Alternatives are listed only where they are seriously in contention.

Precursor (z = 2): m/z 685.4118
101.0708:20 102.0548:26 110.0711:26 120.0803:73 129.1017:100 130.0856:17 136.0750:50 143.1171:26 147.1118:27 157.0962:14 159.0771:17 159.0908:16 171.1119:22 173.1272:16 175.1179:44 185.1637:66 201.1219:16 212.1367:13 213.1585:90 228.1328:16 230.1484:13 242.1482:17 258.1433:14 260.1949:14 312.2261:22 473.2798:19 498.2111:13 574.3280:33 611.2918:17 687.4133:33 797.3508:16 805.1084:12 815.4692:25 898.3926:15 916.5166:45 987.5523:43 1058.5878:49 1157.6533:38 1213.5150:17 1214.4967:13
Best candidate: IVVAATQITGAGLR (99%)
PTMs: none
Calculated mass: 1368.8089 Da
Intensity explained: 52%
Bond coverage: 9 of 13
Observed mass: 1368.809 Da
Stretches of unproven order: I1-V2, G10-L13
Marked peaks: 175.1179 -> y1, 473.2798 -> y5, 574.3280 -> y6, 687.4133 -> y7, 815.4692 -> y8, 916.5166 -> y9, 987.5523 -> y10, 1058.5878 -> y11, 1157.6533 -> y12, 213.1585 -> b2, 312.2261 -> b3, 185.1637 -> a2, 143.1171 -> int. VA-28, 159.0771 -> int. TG, 171.1119 -> int. VA, 242.1482 -> int. QI, 101.0708 -> immonium Q
Probable second peptide in the scan: VGTVGRPLIGTETKIDEATGELC[Carbamidomethyl]YR/4 at m/z 684.61, with 157.0962 -> b2, 258.1433 -> b3, 498.2111 -> y3, 611.2918 -> y4, 797.3508 -> y6, 1213.5150 -> y10

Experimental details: The sample material stems from Phaeodactylum tricornutum. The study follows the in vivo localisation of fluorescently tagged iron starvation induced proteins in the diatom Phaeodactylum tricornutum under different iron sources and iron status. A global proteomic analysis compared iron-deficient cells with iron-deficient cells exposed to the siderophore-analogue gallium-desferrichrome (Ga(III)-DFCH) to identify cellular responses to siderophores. Recorded for this sample: material: cells. Enzymatic digestion was performed using trypsin. MS/MS acquired on Q Exactive Plus.